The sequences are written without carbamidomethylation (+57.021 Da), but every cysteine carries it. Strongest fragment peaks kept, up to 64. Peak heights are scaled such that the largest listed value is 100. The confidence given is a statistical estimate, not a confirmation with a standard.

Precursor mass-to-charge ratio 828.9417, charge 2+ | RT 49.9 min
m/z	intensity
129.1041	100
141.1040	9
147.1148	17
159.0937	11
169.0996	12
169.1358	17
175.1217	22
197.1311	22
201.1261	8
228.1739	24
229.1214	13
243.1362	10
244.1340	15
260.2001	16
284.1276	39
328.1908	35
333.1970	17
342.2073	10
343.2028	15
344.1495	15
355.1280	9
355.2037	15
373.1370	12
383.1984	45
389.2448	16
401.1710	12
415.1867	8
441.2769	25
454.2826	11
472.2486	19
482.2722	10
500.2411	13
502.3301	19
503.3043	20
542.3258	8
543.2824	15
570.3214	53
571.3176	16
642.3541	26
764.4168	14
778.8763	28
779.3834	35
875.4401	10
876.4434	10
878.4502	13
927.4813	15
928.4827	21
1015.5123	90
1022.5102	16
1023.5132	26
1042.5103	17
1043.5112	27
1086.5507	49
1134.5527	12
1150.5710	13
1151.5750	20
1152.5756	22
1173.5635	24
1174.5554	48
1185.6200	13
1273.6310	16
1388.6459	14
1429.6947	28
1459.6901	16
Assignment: VKDEVAPWNDGLWK
Estimated confidence: high, 90%
Calculated mass: 1655.8308 Da
Precursor error: +23.0 ppm
Bond coverage: 8 of 13
Protein: GNAT family N-acetyltransferase (RAK27_01375, A0AAW9JYM9)
Species: Carnobacterium maltaromaticum
Precursor neutral mass: 1655.869 Da
Peaks accounted for:
129.1041	100	y_1-18
141.1040	9	n/a
147.1148	17	y_1
159.0937	11	W immonium
169.0996	12	n/a
169.1358	17	n/a
175.1217	22	n/a
197.1311	22	n/a
201.1261	8	n/a
228.1739	24	b_2
229.1214	13	n/a
243.1362	10	n/a
244.1340	15	n/a
260.2001	16	n/a
284.1276	39	n/a
328.1908	35	n/a
333.1970	17	y_2
342.2073	10	n/a
343.2028	15	b_3
344.1495	15	internal-DEV
355.1280	9	n/a
355.2037	15	n/a
373.1370	12	n/a
383.1984	45	n/a
389.2448	16	n/a
401.1710	12	n/a
415.1867	8	internal-DEVA
441.2769	25	n/a
454.2826	11	n/a
472.2486	19	b_4
482.2722	10	n/a
500.2411	13	n/a
502.3301	19	n/a
503.3043	20	y_4
542.3258	8	n/a
543.2824	15	n/a
570.3214	53	n/a
571.3176	16	b_5
642.3541	26	b_6
764.4168	14	n/a
778.8763	28	n/a
779.3834	35	n/a
875.4401	10	n/a
876.4434	10	n/a
878.4502	13	n/a
927.4813	15	n/a
928.4827	21	n/a
1015.5123	90	y_8
1022.5102	16	b_9-17
1023.5132	26	n/a
1042.5103	17	n/a
1043.5112	27	n/a
1086.5507	49	y_9
1134.5527	12	n/a
1150.5710	13	n/a
1151.5750	20	n/a
1152.5756	22	n/a
1173.5635	24	n/a
1174.5554	48	n/a
1185.6200	13	y_10
1273.6310	16	n/a
1388.6459	14	n/a
1429.6947	28	y_12
1459.6901	16	n/a

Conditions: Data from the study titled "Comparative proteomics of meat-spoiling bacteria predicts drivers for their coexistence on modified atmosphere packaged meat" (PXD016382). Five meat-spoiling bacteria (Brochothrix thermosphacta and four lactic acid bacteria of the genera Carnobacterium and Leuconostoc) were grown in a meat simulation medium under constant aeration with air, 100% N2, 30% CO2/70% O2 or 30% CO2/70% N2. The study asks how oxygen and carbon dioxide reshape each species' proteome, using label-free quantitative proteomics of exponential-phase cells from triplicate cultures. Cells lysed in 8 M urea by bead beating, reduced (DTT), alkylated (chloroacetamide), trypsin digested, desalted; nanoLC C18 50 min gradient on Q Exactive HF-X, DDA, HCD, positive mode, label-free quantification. Sample details: material: bacterial cells; medium: meat simulation medium; time: exponential growth phase. The sample was digested using trypsin. Peptides were fragmented with HCD and the spectra were recorded on Q Exactive HF-X.